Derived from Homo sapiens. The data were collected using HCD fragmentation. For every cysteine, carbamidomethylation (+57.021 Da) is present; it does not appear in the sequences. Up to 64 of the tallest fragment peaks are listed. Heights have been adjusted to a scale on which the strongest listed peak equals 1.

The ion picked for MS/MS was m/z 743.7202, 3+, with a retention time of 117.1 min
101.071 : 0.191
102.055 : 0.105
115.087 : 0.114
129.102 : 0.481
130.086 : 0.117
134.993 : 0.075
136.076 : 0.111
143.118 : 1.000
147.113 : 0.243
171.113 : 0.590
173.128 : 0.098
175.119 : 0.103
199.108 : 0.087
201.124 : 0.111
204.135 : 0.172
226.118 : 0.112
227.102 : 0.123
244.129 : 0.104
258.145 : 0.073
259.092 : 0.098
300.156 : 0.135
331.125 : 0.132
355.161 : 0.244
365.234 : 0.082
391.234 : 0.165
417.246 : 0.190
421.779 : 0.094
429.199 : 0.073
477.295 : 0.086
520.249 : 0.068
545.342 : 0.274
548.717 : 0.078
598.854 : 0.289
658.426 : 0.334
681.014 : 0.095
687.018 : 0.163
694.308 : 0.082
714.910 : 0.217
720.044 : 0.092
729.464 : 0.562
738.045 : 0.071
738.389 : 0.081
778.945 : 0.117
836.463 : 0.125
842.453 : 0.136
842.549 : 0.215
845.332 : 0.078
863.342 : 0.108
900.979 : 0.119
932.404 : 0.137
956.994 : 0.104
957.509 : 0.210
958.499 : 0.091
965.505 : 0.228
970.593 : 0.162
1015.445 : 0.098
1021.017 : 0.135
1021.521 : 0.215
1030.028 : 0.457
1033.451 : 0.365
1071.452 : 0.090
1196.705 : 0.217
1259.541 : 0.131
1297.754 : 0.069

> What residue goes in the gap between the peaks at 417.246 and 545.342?
That is a gap of 128.096, so it matches lysine (K) (residue mass 128.095).

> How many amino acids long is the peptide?
Peptide length = 20 residues.

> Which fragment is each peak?
101.071 imm. Q, 102.055 imm. E, 129.102 y1-H2O, 130.086 y1-NH3, 143.118 a2, 147.113 y1, 171.113 b2, 199.108 int TP, 204.135 y2, 227.102 int PE, 244.129 int DK, 259.092 int EE, 300.156 b3, 355.161 int PEQ, 365.234 y7++, 417.246 y4, 421.779 y8++, 429.199 b4, 477.295 y9-NH3++, 545.342 y5, 598.854 y11++, 658.426 y6, 687.018 y18+++, 694.308 b12++, 720.044 y19+++, 729.464 y7, 738.045 p-NH3+++, 778.945 y14++, 836.463 y15++, 842.549 y8, 900.979 y16++, 932.404 b8, 956.994 y17-NH3++, 965.505 y17++, 1015.445 b9-H2O, 1021.017 y18-H2O++, 1021.521 y18-NH3++, 1030.028 y18++, 1033.451 b9, 1196.705 y11, 1259.541 b11, 1297.754 y12

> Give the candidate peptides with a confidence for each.
AVEEEDKMTPEQLAIKNVGK
Probability correct: 99%